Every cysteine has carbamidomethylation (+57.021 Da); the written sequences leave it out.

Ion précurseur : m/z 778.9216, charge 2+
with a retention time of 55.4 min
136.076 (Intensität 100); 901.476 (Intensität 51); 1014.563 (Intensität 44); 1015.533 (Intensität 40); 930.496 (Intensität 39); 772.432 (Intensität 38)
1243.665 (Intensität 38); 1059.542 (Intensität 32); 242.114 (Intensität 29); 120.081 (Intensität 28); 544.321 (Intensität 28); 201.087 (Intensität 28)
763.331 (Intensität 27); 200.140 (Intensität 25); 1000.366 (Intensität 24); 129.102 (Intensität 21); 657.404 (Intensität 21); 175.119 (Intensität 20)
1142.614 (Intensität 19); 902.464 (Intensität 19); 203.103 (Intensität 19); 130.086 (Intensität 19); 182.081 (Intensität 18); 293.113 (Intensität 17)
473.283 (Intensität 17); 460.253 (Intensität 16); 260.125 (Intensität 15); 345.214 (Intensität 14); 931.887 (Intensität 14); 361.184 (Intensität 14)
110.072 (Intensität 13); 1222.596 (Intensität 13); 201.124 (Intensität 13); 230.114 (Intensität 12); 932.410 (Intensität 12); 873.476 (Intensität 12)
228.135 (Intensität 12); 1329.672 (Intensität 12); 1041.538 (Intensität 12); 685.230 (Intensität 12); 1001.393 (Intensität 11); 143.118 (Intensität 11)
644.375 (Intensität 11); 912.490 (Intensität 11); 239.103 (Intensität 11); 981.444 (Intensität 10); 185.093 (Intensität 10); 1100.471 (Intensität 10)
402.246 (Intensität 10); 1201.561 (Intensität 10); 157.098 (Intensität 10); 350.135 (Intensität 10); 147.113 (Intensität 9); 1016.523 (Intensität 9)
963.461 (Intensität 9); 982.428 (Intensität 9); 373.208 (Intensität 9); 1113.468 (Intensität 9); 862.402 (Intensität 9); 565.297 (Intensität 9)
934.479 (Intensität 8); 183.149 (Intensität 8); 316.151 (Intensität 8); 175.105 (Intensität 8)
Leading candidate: EAITQLEQAIVADR
Certainty: firm, 99%
Other contenders: nothing close
Modified residues: none | Molecular formula: C66H113N19O24 | Calculated mass: 1555.8206 Da | Precursor error: +5.2 ppm | Backbone bonds with an ion: 10 of 13
Annotation: 175.12 y1, 201.09 b2, 361.18 y3, 460.25 y4, 644.38 y6, 772.43 y7, 901.48 y8, 1014.56 y9, 1142.61 y10, 1243.67 y11
Looks chimeric with: M[Oxidation]DM[Oxidation]FQTVDLYEGTDLAAVQR/3 at m/z 779.03, with 402.25 y3, 473.28 y4, 544.32 y5, 657.40 y6, 685.23 b5, 873.48 y8, 930.50 y9, 1059.54 y10, 1113.47 b9

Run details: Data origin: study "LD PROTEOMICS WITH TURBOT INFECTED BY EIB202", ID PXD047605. Species of origin: Scophthalmus maximus. The sample: material: liver lipid droplets; time: 48 hours post-injection; treatment: PBS injection (control). Enzyme used for proteolysis: trypsin. MS instrument: Q Exactive HF | fragmentation: HCD.